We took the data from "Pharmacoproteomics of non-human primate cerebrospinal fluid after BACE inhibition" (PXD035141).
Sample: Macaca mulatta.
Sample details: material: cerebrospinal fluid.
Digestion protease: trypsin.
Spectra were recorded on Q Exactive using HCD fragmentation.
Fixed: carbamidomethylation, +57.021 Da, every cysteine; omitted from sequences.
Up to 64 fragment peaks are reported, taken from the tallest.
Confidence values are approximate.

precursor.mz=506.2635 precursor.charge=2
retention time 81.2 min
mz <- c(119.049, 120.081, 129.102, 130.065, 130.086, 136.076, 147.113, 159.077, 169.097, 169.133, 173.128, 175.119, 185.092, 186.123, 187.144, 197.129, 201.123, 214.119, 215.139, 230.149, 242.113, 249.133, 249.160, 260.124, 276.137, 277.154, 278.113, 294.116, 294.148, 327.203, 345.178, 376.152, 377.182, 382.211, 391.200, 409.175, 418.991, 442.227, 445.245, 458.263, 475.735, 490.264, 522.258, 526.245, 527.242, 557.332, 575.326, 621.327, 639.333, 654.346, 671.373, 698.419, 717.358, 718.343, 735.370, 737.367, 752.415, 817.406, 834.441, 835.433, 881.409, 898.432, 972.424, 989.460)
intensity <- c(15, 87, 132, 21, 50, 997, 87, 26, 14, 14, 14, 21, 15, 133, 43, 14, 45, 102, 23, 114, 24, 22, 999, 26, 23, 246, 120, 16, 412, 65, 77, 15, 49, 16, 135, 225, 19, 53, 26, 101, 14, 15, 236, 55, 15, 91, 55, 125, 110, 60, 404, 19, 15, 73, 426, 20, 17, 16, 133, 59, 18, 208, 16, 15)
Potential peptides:
#1 IYNVLDM(+15.99)K 0.99
Error: +1.8 ppm
Bonds covered: 7 of 7
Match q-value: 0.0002
Neutral mass: 1010.512 Da
Interpreted peaks: y_1 147.113, y_2 294.148, y_3 409.175, y_4 522.258, y_5 621.327, y_6 735.370, y_7 898.432, b_2 277.154, b_3 391.200, b_4 490.264, y_1-18 129.102, y_1-17 130.086, y_2-64 230.149, y_2-18 276.137, y_3-64 345.178, y_4-64 458.263, y_5-64 557.332, y_6-64 671.373, y_6-18 717.358, y_6-17 718.343, y_7-17 881.409, a_2 249.160, internal NV-28 186.123, internal NV 214.119, internal YN 278.113, internal NVL 327.203, internal LDM(+15.99) 376.152, internal YNV 377.182, internal NVLD 442.227, imm Y 136.076